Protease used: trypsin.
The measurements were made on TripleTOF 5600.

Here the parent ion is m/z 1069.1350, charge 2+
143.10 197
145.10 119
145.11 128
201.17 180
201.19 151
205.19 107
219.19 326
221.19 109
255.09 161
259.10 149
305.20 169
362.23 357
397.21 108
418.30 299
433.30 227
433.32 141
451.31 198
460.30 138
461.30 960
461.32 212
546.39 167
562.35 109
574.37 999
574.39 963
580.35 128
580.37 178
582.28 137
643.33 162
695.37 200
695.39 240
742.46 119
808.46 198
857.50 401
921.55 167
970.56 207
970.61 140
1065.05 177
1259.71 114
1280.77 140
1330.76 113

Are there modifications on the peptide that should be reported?
Yep: an iTRAQ 8-plex tag on the N-terminus and an iTRAQ 8-plex tag on K14.

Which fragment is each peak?
574.39 (b3), 461.30 (b2), 857.50 (b6), 362.23 (b1), 695.39 (y3), 808.46 (y4), 451.31 (y1), 580.37 (y2), 546.39 (a3), 921.55 (y5), 970.61 (b7), 1280.77 (y8), 562.35 (y2-H2O), 397.21 (internal-IPAD)

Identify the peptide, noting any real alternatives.
- (+304.21)-GVIPADLVFIIDEK(+304.21), probability 0.99